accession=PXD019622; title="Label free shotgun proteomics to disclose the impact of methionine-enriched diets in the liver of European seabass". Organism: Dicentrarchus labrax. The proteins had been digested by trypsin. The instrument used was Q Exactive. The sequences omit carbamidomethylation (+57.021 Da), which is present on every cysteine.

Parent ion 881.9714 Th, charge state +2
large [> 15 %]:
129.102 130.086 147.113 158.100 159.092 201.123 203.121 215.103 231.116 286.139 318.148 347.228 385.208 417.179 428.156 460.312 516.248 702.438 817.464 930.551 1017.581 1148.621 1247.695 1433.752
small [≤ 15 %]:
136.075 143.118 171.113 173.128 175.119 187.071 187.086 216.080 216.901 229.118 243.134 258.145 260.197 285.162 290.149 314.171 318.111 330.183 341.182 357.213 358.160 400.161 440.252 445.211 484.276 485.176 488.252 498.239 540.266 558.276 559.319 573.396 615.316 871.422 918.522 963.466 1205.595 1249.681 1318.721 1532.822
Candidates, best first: {"MVVDAVMSLDELLSLK": "near certain"}
PTMs: none | Precursor mass error: +1.5 ppm | Bond coverage: 14 of 15 | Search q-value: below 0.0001 | Protein's organism: Dicentrarchus labrax | Order not shown by the fragments: M1-V2
Fragment matches: 147.113 = y1; 260.197 = y2; 347.228 = y3; 460.312 = y4; 573.396 = y5; 702.438 = y6; 817.464 = y7; 930.551 = y8; 1017.581 = y9; 1148.621 = y10; 1247.695 = y11; 1318.721 = y12; 1433.752 = y13; 1532.822 = y14; 231.116 = b2; 330.183 = b3; 445.211 = b4; 516.248 = b5; 615.316 = b6; 129.102 = y1-H2O; 130.086 = y1-NH3; 498.239 = b5-H2O; 203.121 = a2; 488.252 = a5; 143.118 = internal AV-CO; 171.113 = internal AV; 173.128 = internal SL-CO; 187.071 = internal DA; 201.123 = internal SL; 215.103 = internal VD; 229.118 = internal LD; 243.134 = internal EL; 286.139 = internal VDA; 314.171 = internal VVD; 318.148 = internal VMS; 358.160 = internal LDE; 385.208 = internal VVDA; 417.179 = internal DAVM